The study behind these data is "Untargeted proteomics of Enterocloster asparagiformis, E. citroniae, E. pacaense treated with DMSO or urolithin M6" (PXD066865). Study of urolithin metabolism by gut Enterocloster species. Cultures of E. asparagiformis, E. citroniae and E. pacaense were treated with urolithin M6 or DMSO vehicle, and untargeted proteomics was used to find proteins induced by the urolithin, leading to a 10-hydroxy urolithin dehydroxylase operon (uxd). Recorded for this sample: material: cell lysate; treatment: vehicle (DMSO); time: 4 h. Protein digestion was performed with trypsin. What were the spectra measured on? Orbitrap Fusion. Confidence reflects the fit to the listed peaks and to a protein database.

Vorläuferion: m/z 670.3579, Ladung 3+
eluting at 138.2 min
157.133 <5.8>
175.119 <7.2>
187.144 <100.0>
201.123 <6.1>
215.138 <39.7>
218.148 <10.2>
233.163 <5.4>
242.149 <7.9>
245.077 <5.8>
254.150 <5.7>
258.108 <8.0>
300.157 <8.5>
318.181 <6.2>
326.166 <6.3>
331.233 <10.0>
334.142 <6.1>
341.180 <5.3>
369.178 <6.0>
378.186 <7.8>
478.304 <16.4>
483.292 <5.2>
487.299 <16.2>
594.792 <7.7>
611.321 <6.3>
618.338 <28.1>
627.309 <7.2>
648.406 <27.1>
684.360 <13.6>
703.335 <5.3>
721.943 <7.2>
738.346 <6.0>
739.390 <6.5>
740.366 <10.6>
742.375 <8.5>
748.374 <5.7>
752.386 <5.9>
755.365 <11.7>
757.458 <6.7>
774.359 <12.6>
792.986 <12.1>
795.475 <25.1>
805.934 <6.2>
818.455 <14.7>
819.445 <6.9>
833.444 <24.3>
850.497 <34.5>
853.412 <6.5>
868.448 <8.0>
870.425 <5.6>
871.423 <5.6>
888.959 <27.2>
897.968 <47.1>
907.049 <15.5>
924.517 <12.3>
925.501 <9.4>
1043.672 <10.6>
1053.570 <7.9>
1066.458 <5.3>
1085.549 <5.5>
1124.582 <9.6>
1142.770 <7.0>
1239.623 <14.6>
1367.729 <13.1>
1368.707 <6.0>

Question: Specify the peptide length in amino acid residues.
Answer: 18 residues in total.

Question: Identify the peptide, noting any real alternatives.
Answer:
* TLEGLQKDAEEFGLFLAK: 99%

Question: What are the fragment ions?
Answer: 187.144 -> a2, 201.123 -> y2-NH3, 215.138 -> b2, 218.148 -> y2, 242.149 -> int(LQ), 300.157 -> int(LEG), 318.181 -> int(FGL), 326.166 -> b3-H2O, 331.233 -> y3, 334.142 -> int(EFG), 478.304 -> y4, 648.406 -> y6, 684.360 -> y12++, 739.390 -> y13-H2O++, 795.475 -> y7, 833.444 -> y15++, 868.448 -> b8-NH3, 888.959 -> y16-H2O++, 897.968 -> y16++, 924.517 -> y8, 1053.570 -> y9, 1085.549 -> b10, 1124.582 -> y10, 1239.623 -> y11, 1367.729 -> y12

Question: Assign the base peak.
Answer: The identity of the m/z 187.144 peak is a2: the first 2 residues (TL), charge 1+, minus CO.

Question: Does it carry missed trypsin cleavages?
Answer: Yes: after K7 (1 in all).